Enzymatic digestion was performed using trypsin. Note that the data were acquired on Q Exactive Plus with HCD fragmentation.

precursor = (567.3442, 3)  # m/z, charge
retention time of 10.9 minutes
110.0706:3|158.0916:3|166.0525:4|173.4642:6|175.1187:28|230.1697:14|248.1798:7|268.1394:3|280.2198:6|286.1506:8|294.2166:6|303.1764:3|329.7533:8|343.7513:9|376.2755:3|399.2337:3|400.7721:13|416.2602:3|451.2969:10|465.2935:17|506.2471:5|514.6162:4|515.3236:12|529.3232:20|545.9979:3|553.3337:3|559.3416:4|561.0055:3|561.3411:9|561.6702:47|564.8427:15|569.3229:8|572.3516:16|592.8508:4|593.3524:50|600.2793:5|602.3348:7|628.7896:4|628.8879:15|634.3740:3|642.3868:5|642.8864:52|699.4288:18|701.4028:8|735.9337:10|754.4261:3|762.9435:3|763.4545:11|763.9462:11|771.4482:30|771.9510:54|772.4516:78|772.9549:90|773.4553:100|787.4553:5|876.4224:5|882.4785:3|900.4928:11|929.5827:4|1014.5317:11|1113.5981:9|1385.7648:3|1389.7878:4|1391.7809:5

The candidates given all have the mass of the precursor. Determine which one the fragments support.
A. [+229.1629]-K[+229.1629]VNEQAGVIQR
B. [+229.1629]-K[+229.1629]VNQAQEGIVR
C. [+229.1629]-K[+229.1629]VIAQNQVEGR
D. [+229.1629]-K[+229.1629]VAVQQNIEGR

Selected: A, [+229.1629]-K[+229.1629]VNEQAGVIQR. Matched fragment ions of the b and y series: 20 for A, 9 for B, 6 for C and 6 for D.

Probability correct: 99%
Peak labels: 158.09 = y(1)-17, 175.12 = y(1), 230.17 = tag ion, 286.15 = y(2)-17, 294.22 = b(1)^2, 303.18 = y(2), 343.75 = b(2)^2, 399.23 = y(3)-17, 400.77 = b(3)^2, 416.26 = y(3), 465.29 = b(4)^2, 515.32 = y(4), 529.32 = b(5)^2, 561.34 = p-18^3, 561.67 = p-17^3, 564.84 = b(6)^2, 572.35 = y(5), 593.35 = b(7)^2, 634.37 = b(8)-17^2, 642.89 = b(8)^2, 699.43 = b(9)^2, 754.43 = y(7)-17, 763.45 = b(10)^2, 771.45 = y(7), 882.48 = y(8)-18, 900.49 = y(8), 929.58 = b(4), 1014.53 = y(9), 1113.60 = y(10)